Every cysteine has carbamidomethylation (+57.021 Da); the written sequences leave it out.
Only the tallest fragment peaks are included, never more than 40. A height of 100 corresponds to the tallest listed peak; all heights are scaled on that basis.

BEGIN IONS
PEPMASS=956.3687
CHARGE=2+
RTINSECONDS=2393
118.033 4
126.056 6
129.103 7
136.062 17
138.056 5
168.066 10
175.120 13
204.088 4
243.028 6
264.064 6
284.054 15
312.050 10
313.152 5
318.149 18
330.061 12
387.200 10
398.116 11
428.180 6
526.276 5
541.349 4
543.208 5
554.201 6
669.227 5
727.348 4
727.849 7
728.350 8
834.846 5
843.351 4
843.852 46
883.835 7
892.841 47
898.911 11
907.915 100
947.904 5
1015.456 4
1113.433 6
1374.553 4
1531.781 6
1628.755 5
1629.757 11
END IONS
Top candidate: GAPSQDDESGGIEDS[Phospho]PDR
Certainty: 90%
Modified residues: phosphorylation on S15; Molecular formula: C71H111N22O38P; Theoretical neutral mass: 1910.7167 Da; Explained intensity: 11%; Bonds covered: 5 of 17; Observed mass: 1910.723 Da; Order not fixed by the main ion series: G1-S4, Q5-E13, P16-D17
Peaks accounted for: {"175.12": "y1", "387.20": "y3", "554.20": "y4", "669.23": "y5", "313.15": "b4", "843.35": "y16-H3PO4++", "883.84": "y16-NH3++"}

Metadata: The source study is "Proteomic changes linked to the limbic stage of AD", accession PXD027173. The sample comes from Homo sapiens. Experimental condition: material: brain tissue, perirhinal cortex; clinical group: Alzheimer's disease (Braak stage III-IV); extract: Fe(III)-IMAC phosphopeptide enrichment. Cleavage enzyme: trypsin. Peptides were fragmented with HCD and the spectra were recorded on Q Exactive HF.